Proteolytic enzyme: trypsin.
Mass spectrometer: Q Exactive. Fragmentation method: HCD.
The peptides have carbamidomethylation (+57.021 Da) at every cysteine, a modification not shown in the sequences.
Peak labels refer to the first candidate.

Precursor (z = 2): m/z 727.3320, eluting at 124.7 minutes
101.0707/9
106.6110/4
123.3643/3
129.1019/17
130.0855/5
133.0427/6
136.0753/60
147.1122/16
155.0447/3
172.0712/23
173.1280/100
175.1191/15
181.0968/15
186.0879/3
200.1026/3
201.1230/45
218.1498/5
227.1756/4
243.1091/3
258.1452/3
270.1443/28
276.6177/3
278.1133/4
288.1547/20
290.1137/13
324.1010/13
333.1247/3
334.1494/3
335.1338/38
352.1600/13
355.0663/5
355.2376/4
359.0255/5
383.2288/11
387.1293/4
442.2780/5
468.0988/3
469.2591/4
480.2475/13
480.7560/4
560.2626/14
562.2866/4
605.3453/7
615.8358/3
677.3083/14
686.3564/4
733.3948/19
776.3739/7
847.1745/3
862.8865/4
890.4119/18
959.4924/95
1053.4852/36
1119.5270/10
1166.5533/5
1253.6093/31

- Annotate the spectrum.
  133.04: imm C(cam) | 136.08: imm Y | 155.04: b2-NH3 | 172.07: b2 | 175.12: y1 | 335.13: b3 | 387.13: int(CPE) | 442.28: y4 | 480.25: y9++ | 560.26: y10++ | 605.35: y5 | 733.39: y7 | 959.49: y9 | 1119.53: y10

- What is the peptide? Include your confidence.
    GNYCPEGAYGPIR: confident, 99%
Likely also present: TVSIYNVDNETAK/2 at m/z 727.36, with 147.11: y1 | 201.12: b2 | 218.15: y2 | 288.15: b3 | 677.31: y6 | 776.37: y7 | 1053.49: y9